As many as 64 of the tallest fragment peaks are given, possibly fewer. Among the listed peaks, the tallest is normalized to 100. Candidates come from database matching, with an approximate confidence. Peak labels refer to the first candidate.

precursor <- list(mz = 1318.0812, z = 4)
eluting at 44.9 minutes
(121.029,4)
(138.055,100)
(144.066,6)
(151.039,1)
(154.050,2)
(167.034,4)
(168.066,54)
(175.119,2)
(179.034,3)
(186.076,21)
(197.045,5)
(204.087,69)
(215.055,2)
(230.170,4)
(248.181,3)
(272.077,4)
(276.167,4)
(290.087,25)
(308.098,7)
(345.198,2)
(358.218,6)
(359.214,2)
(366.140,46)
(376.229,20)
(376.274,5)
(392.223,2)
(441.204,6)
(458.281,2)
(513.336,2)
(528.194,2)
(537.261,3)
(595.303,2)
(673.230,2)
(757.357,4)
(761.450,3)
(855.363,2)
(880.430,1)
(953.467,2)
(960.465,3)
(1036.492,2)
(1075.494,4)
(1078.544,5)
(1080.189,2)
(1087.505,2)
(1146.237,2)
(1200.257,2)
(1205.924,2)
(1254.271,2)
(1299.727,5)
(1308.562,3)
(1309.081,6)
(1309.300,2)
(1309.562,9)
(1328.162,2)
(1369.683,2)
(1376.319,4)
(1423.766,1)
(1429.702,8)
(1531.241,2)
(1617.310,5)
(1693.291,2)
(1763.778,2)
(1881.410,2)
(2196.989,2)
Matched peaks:
376.274 → y1 +K[+229.1629]
513.336 → y2 +H
761.450 → y4 +TF
345.198 → b1 +[+229.1629]-D
960.465 → b6
1075.494 → b7 +D
138.055 → oxonium HexNAc fragment
144.066 → oxonium HexNAc fragment
168.066 → oxonium HexNAc-2H2O
186.076 → oxonium HexNAc-H2O
204.087 → oxonium HexNAc
366.140 → oxonium HexHexNAc
528.194 → oxonium Hex2HexNAc
953.467 → Y1+++
1328.162 → Y0++
1429.702 → Y1++
1531.241 → Y2++
1693.291 → Y4++
230.170 → intact tag
Best candidate: [+229.1629]-DQC[+57.0215]IVDDITYNVNDTFHK[+229.1629] plus an N-glycan near 2612 Da; its composition is open, taking the precursor as the M+2 isotope peak 90%
Observed mass: 5268.296 Da

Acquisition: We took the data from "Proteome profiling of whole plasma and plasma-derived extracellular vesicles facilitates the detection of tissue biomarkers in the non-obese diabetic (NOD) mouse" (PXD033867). The sample was sourced from Mus musculus. Sample conditions: strain: NOD; fraction: HiRIEF fraction 01. The digestion used trypsin. Fragmentation by HCD; spectra measured on Q Exactive HF.